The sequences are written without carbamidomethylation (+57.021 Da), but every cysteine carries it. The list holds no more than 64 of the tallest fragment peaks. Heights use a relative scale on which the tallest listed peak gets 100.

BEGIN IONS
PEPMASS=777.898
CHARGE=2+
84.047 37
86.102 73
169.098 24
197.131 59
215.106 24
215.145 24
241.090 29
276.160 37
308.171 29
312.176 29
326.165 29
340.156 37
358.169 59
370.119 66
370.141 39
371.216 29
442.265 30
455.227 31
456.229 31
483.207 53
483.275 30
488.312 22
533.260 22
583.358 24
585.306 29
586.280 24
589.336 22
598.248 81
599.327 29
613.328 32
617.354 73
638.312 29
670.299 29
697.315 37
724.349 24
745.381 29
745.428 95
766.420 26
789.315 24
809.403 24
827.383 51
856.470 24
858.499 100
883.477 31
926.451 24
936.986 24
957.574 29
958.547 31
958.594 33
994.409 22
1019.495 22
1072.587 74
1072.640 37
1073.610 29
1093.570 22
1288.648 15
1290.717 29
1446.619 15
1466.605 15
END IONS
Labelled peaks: y2 276.16 | b3 370.12 | b4 483.21 | y4 488.31 | b5 598.25 | y5 617.35 | b6 697.32 | y6 745.43 | y7 858.50 | y8 957.57 | y9 1072.59
Matches: {"(pyro)-QEEIDVIQEVLEK": "99%"}
Mods: cyclisation to pyroglutamate on the N-terminus; Formula: C68H111N15O26; Matched intensity: 32%; Taxon: Homo sapiens; Measured neutral mass: 1553.781 Da

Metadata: The sample comes from Homo sapiens. Experimental condition: strain: 585A1 induced pluripotent stem cell line; material: cells. For digestion, trypsin was used. These spectra were measured on TripleTOF 5600.